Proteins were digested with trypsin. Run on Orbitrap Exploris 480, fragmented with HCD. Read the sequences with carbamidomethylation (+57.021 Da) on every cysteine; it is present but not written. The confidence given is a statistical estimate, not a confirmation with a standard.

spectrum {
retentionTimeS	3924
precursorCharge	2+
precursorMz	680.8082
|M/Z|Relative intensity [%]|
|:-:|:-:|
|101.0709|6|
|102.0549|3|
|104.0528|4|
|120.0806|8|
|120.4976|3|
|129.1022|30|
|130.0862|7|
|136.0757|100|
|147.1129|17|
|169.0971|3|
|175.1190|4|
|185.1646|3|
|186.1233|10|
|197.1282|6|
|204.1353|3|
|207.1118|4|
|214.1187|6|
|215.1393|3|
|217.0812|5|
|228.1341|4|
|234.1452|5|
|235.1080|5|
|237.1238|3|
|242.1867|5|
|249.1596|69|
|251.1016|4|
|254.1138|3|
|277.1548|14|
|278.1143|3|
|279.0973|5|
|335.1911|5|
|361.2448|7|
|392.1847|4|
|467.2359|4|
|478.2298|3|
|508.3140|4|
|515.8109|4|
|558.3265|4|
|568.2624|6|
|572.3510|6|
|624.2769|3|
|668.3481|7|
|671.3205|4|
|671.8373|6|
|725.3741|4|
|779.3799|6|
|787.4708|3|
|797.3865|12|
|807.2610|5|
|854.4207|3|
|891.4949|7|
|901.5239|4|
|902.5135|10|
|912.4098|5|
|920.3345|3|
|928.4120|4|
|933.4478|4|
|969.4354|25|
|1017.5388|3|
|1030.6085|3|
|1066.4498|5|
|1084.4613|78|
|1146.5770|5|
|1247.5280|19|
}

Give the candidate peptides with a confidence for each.
LYDGDECFTIK (secure)

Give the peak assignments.
immonium Y = 136.0757; y9 = 1084.4613; a2 = 249.1596; y1-H2O = 129.1022; y8 = 969.4354; y10 = 1247.5280; y1 = 147.1129; b2 = 277.1548; y6 = 797.3865; immonium F = 120.0806; y5 = 668.3481; y1-NH3 = 130.0862; y3 = 361.2448; y6-H2O = 779.3799; internal TI-H2O = 197.1282; y9-H2O = 1066.4498; y7 = 912.4098; internal YD = 279.0973; y2-H2O = 242.1867; b3 = 392.1847; internal YD-CO = 251.1016; y4 = 508.3140; immonium E = 102.0549; internal TI = 215.1393